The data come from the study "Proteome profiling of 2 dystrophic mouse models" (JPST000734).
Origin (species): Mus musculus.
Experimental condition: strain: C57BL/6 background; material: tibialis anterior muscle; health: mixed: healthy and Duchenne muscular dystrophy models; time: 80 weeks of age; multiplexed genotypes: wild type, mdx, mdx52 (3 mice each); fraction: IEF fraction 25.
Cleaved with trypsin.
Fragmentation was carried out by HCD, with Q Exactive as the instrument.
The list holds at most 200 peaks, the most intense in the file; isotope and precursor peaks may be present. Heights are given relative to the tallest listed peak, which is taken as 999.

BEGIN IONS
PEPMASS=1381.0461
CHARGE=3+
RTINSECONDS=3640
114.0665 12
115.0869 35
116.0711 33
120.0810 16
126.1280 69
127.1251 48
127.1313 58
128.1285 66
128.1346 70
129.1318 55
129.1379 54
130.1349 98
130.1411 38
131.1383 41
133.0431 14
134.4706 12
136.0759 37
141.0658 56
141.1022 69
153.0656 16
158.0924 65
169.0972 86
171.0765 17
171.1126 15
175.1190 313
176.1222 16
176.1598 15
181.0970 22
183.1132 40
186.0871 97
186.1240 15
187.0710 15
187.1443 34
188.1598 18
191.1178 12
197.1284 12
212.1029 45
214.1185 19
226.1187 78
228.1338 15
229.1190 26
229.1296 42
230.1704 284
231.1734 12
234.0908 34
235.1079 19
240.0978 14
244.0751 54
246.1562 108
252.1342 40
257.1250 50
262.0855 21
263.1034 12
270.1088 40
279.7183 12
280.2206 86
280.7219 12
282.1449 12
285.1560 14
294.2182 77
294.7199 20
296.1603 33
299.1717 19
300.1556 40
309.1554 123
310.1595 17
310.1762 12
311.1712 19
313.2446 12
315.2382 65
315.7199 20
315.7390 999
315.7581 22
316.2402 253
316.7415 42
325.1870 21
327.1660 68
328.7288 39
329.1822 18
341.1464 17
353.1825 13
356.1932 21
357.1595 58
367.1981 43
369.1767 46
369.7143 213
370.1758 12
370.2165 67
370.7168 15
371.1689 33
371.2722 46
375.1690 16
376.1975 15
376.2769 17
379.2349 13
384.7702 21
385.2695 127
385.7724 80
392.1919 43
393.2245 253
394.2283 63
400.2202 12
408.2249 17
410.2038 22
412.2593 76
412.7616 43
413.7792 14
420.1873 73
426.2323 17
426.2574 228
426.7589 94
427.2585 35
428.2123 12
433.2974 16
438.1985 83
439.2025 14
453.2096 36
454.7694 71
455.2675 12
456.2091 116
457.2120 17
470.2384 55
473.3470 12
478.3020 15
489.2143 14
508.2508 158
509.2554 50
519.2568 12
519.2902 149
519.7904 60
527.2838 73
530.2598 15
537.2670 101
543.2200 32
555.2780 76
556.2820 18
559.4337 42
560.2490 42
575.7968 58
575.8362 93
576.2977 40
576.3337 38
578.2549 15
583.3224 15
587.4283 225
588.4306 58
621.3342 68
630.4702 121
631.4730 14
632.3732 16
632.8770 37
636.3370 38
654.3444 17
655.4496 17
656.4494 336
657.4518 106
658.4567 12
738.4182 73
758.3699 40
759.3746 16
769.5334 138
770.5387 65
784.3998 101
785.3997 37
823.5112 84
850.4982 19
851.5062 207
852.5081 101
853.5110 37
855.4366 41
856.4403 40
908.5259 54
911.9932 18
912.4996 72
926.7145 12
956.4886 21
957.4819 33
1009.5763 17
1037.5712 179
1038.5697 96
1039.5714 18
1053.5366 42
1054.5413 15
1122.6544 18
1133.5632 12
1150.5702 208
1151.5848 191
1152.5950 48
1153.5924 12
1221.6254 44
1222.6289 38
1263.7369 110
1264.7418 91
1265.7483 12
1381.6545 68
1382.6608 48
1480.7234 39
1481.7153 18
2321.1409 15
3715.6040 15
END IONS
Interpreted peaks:
- 175.1190: y1 +R
- 246.1562: y2 +A
- 393.2245: y3 +F
- 508.2508: y4 +D
- 621.3342: y5 +I
- 311.1712: y5^2
- 784.3998: y6 +Y
- 855.4366: y7 +A
- 956.4886: y8 +T
- 1053.5366: y9 +P
- 575.7968: y10^2 +P
- 1221.6254: y11 +A
- 1480.7234: y13 +VC(cam)
- 587.4283: b1 +(tmt)-K(tmt)
- 294.2182: b1^2
- 738.4182: b2 +C(triox)
- 369.7143: b2^2
- 851.5062: b3 +L
- 426.2574: b3^2
- 908.5259: b4 +G
- 454.7694: b4^2
- 1037.5712: b5 +E
- 519.2902: b5^2
- 575.8362: b6^2 +L
- 1263.7369: b7 +I
- 632.3732: b7^2
- 911.9932: b12^2
- 158.0924: y1-NH3
- 229.1296: y2-NH3
- 376.1975: y3-NH3
- 1133.5632: y10-NH3
- 559.4337: a1
- 823.5112: a3
- 1009.5763: a5
- 141.1022: int(PA-CO)
- 169.0972: int(PA)
- 171.1126: int(LG)
- 186.0871: int(NA)
- 186.1240: int(NV-CO)
- 187.0710: int(GE)
- 197.1284: int(VP)
- 214.1185: int(NV)
- 226.1187: int(PAG)
- 228.1338: int(LN)
- 229.1190: int(EV)
- 234.0908: int(C(cam)T-CO)
- 235.1079: int(AY)
- 244.0751: int(C(cam)T-H2O)
- 257.1250: int(NAA)
- 262.0855: int(C(cam)T)
- 263.1034: int(DF)
- 282.1449: int(LGE-H2O)
- 285.1560: int(ANV)
- 296.1603: int(PPT)
- 299.1717: int(LNA)
- 300.1556: int(LGE)
- 325.1870: int(VPAG)
- 327.1660: int(PAGT)
- 329.1822: int(TLN)
- 356.1932: int(AANV)
- 357.1595: int(IC(cam)T-H2O)
- 367.1981: int(APPT)
- 371.1689: int(NAAN)
- 375.1690: int(IC(cam)T)
- 400.2202: int(TLNA)
- 456.2091: int(PAGTE)
- 489.2143: int(C(cam)TLN)
- 530.2598: int(PPTAY)
- 555.2780: int(PAGTEV)
- 120.0810: imm(F)
- 133.0431: imm(C(cam))
- 136.0759: imm(Y)
- 230.1704: intact tag
- 126.1280: tag reporter
- 127.1251: tag reporter
- 127.1313: tag reporter
- 128.1285: tag reporter
- 128.1346: tag reporter
- 129.1318: tag reporter
- 129.1379: tag reporter
- 130.1349: tag reporter
- 130.1411: tag reporter
- 131.1383: tag reporter
- 176.1222: y1 isotope
- 231.1734: intact tag isotope
- 294.7199: b1^2 isotope
- 370.2165: b2^2 isotope
- 370.7168: b2^2 2nd isotope
- 394.2283: y3 isotope
- 426.7589: b3^2 isotope
- 427.2585: b3^2 2nd isotope
- 455.2675: b4^2 isotope
- 457.2120: int(PAGTE) isotope
- 509.2554: y4 isotope
- 519.7904: b5^2 isotope
- 556.2820: int(PAGTEV) isotope
- 576.2977: y10^2 isotope
- 576.3337: b6^2 isotope
- 588.4306: b1 isotope
- 785.3997: y6 isotope
- 852.5081: b3 isotope
- 853.5110: b3 2nd isotope
- 856.4403: y7 isotope
- 1038.5697: b5 isotope
- 1039.5714: b5 2nd isotope
- 1054.5413: y9 isotope
- 1222.6289: y11 isotope
- 1264.7418: b7 isotope
- 1265.7483: b7 2nd isotope
- 1481.7153: y13 isotope
Top candidate: (tmt)-K(tmt)C(triox)LGELIC(cam)TLNAANVPAGTEVVC(cam)APPTAYIDFAR (prob. 90%)
Mods: a TMT 6/10/11-plex tag on the N-terminus, a TMT 6/10/11-plex tag on K1, trioxidation on C2, carbamidomethylation on C8 and carbamidomethylation on C23; Explained intensity: 56%; Protein match: Triosephosphate isomerase (Tpi1, P17751); Location: 20-53; Species: Mus musculus; Precursor neutral mass: 4140.116 Da; Stretches of unproven order: C8-A12, A13-V21, V22-C23